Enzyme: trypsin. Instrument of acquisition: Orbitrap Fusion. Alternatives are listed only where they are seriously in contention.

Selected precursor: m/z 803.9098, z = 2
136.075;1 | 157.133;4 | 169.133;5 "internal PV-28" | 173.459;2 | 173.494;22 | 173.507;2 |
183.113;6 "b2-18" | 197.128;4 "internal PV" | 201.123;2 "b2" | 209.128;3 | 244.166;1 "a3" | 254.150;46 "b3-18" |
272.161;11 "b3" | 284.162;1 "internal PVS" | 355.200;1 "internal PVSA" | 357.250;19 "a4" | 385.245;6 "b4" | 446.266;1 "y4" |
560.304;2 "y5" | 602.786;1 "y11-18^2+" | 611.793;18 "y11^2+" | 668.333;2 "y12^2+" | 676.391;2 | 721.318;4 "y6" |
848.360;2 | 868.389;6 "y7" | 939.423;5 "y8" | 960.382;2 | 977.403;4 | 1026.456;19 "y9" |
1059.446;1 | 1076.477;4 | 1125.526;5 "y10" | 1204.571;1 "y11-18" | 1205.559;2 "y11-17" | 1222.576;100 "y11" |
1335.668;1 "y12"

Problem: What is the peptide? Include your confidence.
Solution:
- LSAIPVSAFC(+58.01)NAEVK (99%)